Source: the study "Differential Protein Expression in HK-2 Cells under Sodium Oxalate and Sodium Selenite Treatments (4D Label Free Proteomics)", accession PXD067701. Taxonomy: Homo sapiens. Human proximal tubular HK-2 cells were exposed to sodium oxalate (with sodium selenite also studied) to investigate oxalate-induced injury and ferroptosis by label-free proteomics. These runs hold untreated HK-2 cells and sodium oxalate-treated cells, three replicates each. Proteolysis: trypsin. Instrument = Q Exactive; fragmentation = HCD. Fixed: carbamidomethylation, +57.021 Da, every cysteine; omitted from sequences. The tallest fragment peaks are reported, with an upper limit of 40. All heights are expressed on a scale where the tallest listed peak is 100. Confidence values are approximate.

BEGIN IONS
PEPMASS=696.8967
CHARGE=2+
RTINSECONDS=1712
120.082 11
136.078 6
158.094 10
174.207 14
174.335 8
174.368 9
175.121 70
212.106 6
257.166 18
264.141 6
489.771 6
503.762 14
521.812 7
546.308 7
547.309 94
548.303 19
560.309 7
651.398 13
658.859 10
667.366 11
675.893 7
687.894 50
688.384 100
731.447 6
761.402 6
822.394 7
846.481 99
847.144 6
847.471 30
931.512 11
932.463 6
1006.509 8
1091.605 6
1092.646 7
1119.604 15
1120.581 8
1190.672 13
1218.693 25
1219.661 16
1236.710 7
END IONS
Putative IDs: {"QYK(me3)GIVDCIVR": "90%"}
Mods: trimethylation on K3
Error: +13.9 ppm
Intensity explained: 68%
Bond coverage: 7 of 10
Protein's organism: Homo sapiens
Observed mass: 1391.779 Da
Order not shown by the fragments: Q1-K3, G4-I5
Peak identities:
- 136.08: immonium Y
- 158.09: y1-NH3
- 175.12: y1
- 257.17: y2-NH3
- 264.14: a2
- 503.76: b8^2
- 547.31: y4
- 560.31: b9^2
- 687.89: precursor-H2O^2
- 688.38: precursor-NH3^2
- 731.45: b6
- 761.40: y6
- 846.48: b7
- 931.51: y8
- 1006.51: b8
- 1091.61: a9
- 1119.60: b9